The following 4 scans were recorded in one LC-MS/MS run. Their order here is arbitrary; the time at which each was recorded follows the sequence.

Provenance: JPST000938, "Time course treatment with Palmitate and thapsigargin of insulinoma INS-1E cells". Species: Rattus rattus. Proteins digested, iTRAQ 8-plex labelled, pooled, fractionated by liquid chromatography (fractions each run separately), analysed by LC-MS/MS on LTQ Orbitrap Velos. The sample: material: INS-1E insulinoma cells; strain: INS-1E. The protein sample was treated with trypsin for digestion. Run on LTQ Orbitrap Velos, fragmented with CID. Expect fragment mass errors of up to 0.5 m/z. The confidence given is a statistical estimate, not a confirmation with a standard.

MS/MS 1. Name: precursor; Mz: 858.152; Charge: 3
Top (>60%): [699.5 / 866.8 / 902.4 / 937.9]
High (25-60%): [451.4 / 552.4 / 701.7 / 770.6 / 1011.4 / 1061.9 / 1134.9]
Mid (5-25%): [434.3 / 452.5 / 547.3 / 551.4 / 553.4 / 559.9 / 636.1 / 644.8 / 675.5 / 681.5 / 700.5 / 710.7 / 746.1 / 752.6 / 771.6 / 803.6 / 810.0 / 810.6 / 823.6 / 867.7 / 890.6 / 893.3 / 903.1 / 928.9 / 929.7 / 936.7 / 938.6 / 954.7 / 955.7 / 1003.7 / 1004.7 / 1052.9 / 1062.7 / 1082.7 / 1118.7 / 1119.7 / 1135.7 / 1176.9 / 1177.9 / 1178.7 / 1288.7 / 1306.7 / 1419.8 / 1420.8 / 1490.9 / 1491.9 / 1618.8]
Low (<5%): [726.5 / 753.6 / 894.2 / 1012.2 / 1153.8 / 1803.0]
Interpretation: (+304.21)-ELQQSLDSTLAQLAAFTK(+304.21)
Confidence: 99%
Fragment assignments: 434.3 is b1, 451.4 is y1, 452.5 is y1 isotope, 547.3 is b2, 552.4 is y2, 553.4 is y2 isotope, 559.9 is b7++, 644.8 is b9-H2O++, 675.5 is b3, 681.5 is y3-H2O, 699.5 is y3, 700.5 is y3 isotope, 701.7 is b10-H2O++, 710.7 is b10++, 746.1 is b11++, 752.6 is y4-H2O, 770.6 is y4, 771.6 is y4 isotope, 803.6 is b4, 810.0 is b12++, 823.6 is y5-H2O, 866.8 is b13++, 890.6 is b5, 893.3 is b14-H2O++, 902.4 is b14++, 936.7 is y6-H2O, 937.9 is b15++, 954.7 is y6, 955.7 is y6 isotope, 1003.7 is b6, 1011.4 is b16++, 1052.9 is b17-H2O++, 1061.9 is b17++, 1082.7 is y7, 1118.7 is b7, 1119.7 is b7 isotope, 1153.8 is y8, 1288.7 is b9-H2O, 1306.7 is b9, 1419.8 is b10, 1420.8 is b10 isotope, 1490.9 is b11, 1491.9 is b11 isotope, 1803.0 is b14
Recorded at 69.6 min

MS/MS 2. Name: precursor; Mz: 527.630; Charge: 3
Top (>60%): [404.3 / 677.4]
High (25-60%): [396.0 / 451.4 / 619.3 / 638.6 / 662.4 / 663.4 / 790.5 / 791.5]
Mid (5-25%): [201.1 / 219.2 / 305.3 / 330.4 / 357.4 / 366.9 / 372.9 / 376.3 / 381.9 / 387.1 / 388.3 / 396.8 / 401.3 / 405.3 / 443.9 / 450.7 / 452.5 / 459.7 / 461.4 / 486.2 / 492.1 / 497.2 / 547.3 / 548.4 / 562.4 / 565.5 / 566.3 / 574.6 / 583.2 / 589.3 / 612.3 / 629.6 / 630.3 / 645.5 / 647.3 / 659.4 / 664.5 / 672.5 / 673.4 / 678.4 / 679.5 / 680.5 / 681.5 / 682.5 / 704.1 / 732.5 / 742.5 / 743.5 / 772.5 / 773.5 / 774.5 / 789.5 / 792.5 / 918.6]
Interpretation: (+304.21)-QDLEQPDK(+304.21)
Confidence: 95%
Fragment assignments: 396.0 is b4++, 451.4 is y1, 459.7 is b5++, 548.4 is b2, 645.5 is y3-H2O, 663.4 is y3, 664.5 is y3 isotope, 772.5 is b4-H2O, 773.5 is y4-H2O or b4-NH3, 790.5 is b4, 918.6 is b5
Recorded at 29.6 min

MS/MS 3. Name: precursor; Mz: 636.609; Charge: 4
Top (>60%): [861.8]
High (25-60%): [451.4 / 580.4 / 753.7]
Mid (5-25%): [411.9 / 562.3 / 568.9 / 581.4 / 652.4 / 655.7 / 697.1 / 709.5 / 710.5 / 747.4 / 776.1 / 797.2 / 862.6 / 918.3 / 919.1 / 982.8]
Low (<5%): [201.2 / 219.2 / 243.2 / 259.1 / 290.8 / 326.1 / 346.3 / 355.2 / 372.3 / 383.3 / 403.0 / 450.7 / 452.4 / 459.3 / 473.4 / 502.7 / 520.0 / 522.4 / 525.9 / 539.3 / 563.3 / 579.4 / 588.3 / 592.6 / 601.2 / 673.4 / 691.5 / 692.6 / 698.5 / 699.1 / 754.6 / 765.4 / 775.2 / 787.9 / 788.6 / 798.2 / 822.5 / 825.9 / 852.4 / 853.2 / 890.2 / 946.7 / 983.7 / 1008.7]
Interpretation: (+304.21)-YAIIGADLRDLSELEEK(+304.21)
Confidence: 99%
Fragment assignments: 451.4 is y1, 452.4 is y1 isotope, 539.3 is b2, 562.3 is y2-H2O, 563.3 is y2-H2O isotope, 568.9 is y12-H2O+++, 580.4 is y2, 581.4 is y2 isotope, 652.4 is b3, 697.1 is b10++, 709.5 is y3, 710.5 is y3 isotope, 753.7 is b11++, 765.4 is b4, 797.2 is b12++, 825.9 is y11++, 861.8 is y12++ or b13++, 890.2 is y13++, 918.3 is b14++, 982.8 is b15++, 1008.7 is b7
Recorded at 62.1 min

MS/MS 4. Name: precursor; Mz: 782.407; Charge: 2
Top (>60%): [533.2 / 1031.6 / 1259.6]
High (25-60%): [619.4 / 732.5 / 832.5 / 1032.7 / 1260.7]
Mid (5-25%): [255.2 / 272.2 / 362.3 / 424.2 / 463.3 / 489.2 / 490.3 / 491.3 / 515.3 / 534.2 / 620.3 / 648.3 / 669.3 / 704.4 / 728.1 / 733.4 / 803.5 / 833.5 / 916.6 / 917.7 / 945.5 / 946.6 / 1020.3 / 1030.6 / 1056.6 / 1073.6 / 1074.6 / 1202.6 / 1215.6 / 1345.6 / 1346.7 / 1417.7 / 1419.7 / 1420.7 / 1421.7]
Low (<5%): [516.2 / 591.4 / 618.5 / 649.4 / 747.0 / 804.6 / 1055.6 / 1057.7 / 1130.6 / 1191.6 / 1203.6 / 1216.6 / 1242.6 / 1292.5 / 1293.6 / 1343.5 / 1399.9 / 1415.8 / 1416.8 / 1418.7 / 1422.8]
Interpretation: (+304.21)-GEQIALDC(+57.02)TPR
Confidence: 99%
Fragment assignments: 255.2 is y2-NH3, 272.2 is y2, 362.3 is b1, 463.3 is a2, 491.3 is b2, 515.3 is y4-H2O, 533.2 is y4, 534.2 is y4 isotope, 591.4 is a3, 619.4 is b3, 620.3 is b3 isotope, 648.3 is y5, 649.4 is y5 isotope, 704.4 is a4, 732.5 is b4, 733.4 is b4 isotope, 803.5 is b5, 804.6 is b5 isotope, 832.5 is y7, 833.5 is y7 isotope, 916.6 is b6, 917.7 is b6 isotope, 945.5 is y8, 946.6 is y8 isotope, 1031.6 is b7, 1032.7 is b7 isotope, 1055.6 is y9-H2O, 1056.6 is y9-NH3, 1057.7 is y9-NH3 isotope, 1073.6 is y9, 1074.6 is y9 isotope, 1191.6 is b8, 1202.6 is y10, 1203.6 is y10 isotope
Recorded at 38.0 min